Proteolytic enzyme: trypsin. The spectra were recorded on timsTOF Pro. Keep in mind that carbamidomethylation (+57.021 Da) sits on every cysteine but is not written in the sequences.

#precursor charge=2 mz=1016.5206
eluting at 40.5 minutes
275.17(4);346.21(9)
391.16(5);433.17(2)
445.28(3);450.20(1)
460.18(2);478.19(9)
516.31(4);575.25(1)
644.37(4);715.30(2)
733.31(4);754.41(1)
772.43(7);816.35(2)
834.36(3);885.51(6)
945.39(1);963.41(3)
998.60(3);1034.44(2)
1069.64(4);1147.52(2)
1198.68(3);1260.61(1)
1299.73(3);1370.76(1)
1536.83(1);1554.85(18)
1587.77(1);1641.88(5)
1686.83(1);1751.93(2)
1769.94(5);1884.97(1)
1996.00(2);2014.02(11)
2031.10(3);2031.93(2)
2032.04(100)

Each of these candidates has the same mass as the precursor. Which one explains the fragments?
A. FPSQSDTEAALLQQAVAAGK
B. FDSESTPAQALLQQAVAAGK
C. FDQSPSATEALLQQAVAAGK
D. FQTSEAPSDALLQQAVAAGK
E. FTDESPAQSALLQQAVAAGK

Choice C, FDQSPSATEALLQQAVAAGK. A count of matched b and y ions gives 17 for A, 17 for B, 27 for C, 16 for D and 16 for E.

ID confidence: 0.99
Assignments: 275.17 y3, 346.21 y4, 391.16 b3, 445.28 y5, 450.20 a4, 460.18 b4-H2O, 478.19 b4, 516.31 y6, 575.25 b5, 644.37 y7, 715.30 b7-H2O, 733.31 b7, 772.43 y8, 816.35 b8-H2O, 834.36 b8, 885.51 y9, 945.39 b9-H2O, 963.41 b9, 998.60 y10, 1034.44 b10, 1069.64 y11, 1147.52 b11, 1198.68 y12, 1260.61 b12, 1299.73 y13, 1370.76 y14, 1536.83 y16-H2O, 1554.85 y16, 1587.77 b15, 1641.88 y17, 1686.83 b16, 1751.93 y18-H2O, 1769.94 y18, 1884.97 y19, 2032.04 p